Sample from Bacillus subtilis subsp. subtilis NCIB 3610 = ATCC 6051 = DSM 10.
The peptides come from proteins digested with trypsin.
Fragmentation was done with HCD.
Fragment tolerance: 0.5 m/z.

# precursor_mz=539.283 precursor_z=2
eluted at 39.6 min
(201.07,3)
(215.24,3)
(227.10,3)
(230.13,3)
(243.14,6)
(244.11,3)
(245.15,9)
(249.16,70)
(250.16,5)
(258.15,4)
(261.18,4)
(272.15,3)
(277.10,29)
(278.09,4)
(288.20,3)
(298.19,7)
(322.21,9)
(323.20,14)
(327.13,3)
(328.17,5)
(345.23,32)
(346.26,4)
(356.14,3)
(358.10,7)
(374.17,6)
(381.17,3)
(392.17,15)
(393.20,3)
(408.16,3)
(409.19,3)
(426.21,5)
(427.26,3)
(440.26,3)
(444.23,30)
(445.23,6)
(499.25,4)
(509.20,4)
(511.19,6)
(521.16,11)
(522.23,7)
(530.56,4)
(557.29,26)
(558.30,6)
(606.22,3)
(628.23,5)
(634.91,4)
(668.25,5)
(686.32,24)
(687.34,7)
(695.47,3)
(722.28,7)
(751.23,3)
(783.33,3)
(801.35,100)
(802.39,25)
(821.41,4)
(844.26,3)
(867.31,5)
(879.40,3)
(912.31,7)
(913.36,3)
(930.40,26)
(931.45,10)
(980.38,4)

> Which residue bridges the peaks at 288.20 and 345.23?
It works out to 57.03, which fits glycine (G) (residue mass 57.02).

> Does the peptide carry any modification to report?
No modification to report.

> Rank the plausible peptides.
FEDELVGLR
Estimated probability: 99%
Alternatives: none found

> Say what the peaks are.
249.16	a2
277.10	b2
288.20	y2
327.13	y3-H2O
328.17	y3-NH3
345.23	y3
374.17	b3-H2O
392.17	b3
393.20	b3 13C
426.21	y4-H2O
444.23	y4
445.23	y4 13C
521.16	b4
557.29	y5
558.30	y5 13C
606.22	a5
686.32	y6
687.34	y6 13C
783.33	y7-H2O
801.35	y7
802.39	y7 13C
930.40	y8
931.45	y8 13C

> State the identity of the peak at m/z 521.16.
m/z 521.16 represents b4, namely the first 4 residues (FEDE), charge 1+.

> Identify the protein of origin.
Ribosome biogenesis GTPase A (rbgA, O31743), residues 180 to 188.

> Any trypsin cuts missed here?
None present.